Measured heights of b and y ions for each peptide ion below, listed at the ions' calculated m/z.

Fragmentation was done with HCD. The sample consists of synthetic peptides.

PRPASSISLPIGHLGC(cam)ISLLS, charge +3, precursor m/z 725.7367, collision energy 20
106.050=0.5 = y1
110.071=0.3 = imm. H
219.134=22.4 = y2
254.161=0.6 = b2
332.218=2.3 = y3
355.203=0.7 = b7++
398.719=2.7 = b8++
419.250=3.4 = y4
455.261=9.1 = b9++
503.788=1.3 = b10++
560.330=1.7 = b11++
588.840=0.5 = b12++
633.847=3.6 = y12++
657.370=1.4 = b13++
690.389=1.0 = y13++
709.399=1.8 = b7
713.912=1.8 = b14++
742.423=1.7 = b15++
796.431=1.9 = b8
822.438=5.6 = b16++
833.963=0.8 = y16++
878.980=16.2 = b17++
909.515=5.9 = b9
922.496=24.4 = b18++
979.038=100.0 = b19++
1035.580=2.4 = b20++
1056.551=0.8 = y10
1266.688=4.2 = y12

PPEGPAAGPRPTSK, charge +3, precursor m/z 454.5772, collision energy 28
147.113=11.7 = y1
195.113=3.2 = b2
234.145=3.8 = y2
324.155=2.3 = b3
335.193=1.1 = y3
343.203=1.4 = y6++
371.714=2.6 = y7++
381.177=3.9 = b4
407.233=3.5 = y8++
432.245=1.6 = y4
442.751=0.8 = y9++
465.743=3.8 = b10++
491.277=6.3 = y10++
519.788=29.3 = y11++
549.267=8.8 = b6
564.793=8.7 = b12++
584.309=21.7 = y12++
608.309=29.7 = b13++
620.304=2.8 = b7
632.836=100.0 = y13++
677.325=1.4 = b8
685.399=4.6 = y6
742.421=8.8 = y7
813.458=2.9 = y8
884.495=1.1 = y9
981.548=1.4 = y10
1038.569=4.0 = y11

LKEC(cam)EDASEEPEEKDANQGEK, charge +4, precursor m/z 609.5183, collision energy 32
147.113=14.3 = y1
242.186=8.3 = b2
276.155=6.2 = y2
333.177=8.3 = y3
371.229=3.9 = b3
388.168=13.7 = b6++
415.530=16.4 = y11+++
423.687=5.9 = b7++
445.222=4.4 = y8++
461.235=13.5 = y4
467.203=4.3 = b8++
509.744=8.6 = y9++
531.260=3.9 = b4
574.265=10.4 = y10++
575.278=9.7 = y5
622.791=100.0 = y11++
646.315=9.5 = y6
660.302=8.6 = b5
687.313=13.5 = y12++
751.834=15.7 = y13++
761.342=13.7 = y7
774.661=4.7 = y20+++
775.329=27.8 = b6
795.350=37.4 = y14++
830.868=8.8 = y15++
846.366=15.9 = b7
889.437=10.9 = y8
933.398=7.7 = b8
1018.480=7.5 = y9
1062.441=10.2 = b9
1244.575=5.3 = y11

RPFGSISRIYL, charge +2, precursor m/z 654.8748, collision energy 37
132.102=8.0 = y1
254.161=7.3 = b2
295.165=33.9 = y2
373.203=5.5 = b7++
401.230=4.2 = b3
451.254=70.7 = b8++
458.251=3.6 = b4
507.796=13.3 = b9++
545.283=12.5 = b5
564.350=4.4 = y4
576.824=13.4 = y10++
589.327=40.1 = b10++
651.382=8.1 = y5
658.367=30.2 = b6
745.399=24.0 = b7
764.466=4.8 = y6
851.499=6.5 = y7
908.520=43.5 = y8
1055.588=43.4 = y9
1152.641=100.0 = y10

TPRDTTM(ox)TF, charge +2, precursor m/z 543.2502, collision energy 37
166.086=100.0 = y1
267.134=65.0 = y2
286.145=5.6 = b5++
460.711=6.3 = b8++
470.236=24.2 = b4
571.283=17.1 = b5
672.331=64.5 = b6
819.367=47.9 = b7
920.414=9.4 = b8

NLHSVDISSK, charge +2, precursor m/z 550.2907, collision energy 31
147.113=12.8 = y1
228.134=5.9 = b2
234.145=17.5 = y2
276.150=0.4 = b5++
321.177=16.1 = y3
333.664=0.4 = b6++
365.193=21.0 = b3
433.722=0.6 = b8++
434.261=24.5 = y4
436.727=100.0 = y8++
452.225=6.3 = b4
493.269=8.1 = y9++
549.288=6.8 = y5
551.294=2.8 = b5
648.356=12.2 = y6
666.321=15.8 = b6
735.388=56.9 = y7
779.405=5.0 = b7
866.437=2.7 = b8
872.447=41.7 = y8
953.469=1.4 = b9

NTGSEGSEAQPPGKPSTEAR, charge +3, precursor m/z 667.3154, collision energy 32
175.119=3.4 = y1
188.103=27.2 = y3++
216.098=36.3 = b2
246.156=3.7 = y2
273.119=4.3 = b3
360.151=4.6 = b4
471.754=10.5 = y9++
520.280=100.0 = y10++
619.828=8.5 = y12++
660.331=29.5 = y6
684.349=11.0 = y13++
727.865=8.5 = y14++
756.376=44.9 = y15++
820.897=16.7 = y16++
845.448=5.9 = y8
864.413=12.5 = y17++
892.924=37.4 = y18++
942.500=20.1 = y9
1039.553=79.5 = y10
1167.612=5.1 = y11

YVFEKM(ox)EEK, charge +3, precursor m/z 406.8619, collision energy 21
147.113=4.2 = y1
263.139=11.4 = b2
276.155=2.8 = y2
340.668=1.0 = y5++
405.189=2.9 = y6++
478.723=100.0 = y7++
528.258=30.8 = y8++
552.233=2.2 = y4
680.328=3.8 = y5
809.371=2.3 = y6